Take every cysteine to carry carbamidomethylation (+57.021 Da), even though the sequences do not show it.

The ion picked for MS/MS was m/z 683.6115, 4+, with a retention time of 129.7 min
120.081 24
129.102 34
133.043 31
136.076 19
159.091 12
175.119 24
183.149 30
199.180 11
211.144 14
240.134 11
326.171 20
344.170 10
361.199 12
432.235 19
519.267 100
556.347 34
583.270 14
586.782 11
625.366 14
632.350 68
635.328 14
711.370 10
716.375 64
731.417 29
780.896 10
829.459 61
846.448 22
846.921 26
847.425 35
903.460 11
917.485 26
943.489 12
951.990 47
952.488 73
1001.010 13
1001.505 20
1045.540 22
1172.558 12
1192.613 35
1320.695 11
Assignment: KVQSLCIPLDQEKFQADVLSAWR, 99%
Modified residues: only the fixed ones
Precursor error: +0.2 ppm
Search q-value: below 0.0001
Protein match: Plasmalemma vesicle-associated protein (Plvap, Q91VC4)
Ion assignments:
mz,ion
175.119,y1
361.199,y2
432.235,y3
519.267,y4
632.350,y5
731.417,y6
846.448,y7
917.485,y8
1045.540,y9
1192.613,y10
1320.695,y11
846.921,y14++
903.460,y15++
951.990,y16++
556.347,b5
716.375,b6
829.459,b7
943.489,b16++
1001.010,b17++
344.170,y2-NH3
780.896,y13-NH3++
211.144,b2-NH3
326.171,PLD internal
583.270,PLDQE internal
711.370,PLDQEK internal
120.081,imm F
133.043,imm C(cam)
159.091,imm W
847.425,y14++ iso1
952.488,y16++ iso1
1001.505,b17++ iso1

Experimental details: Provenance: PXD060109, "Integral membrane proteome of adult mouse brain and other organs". Source species: Mus musculus. Protein digestion was performed with trypsin.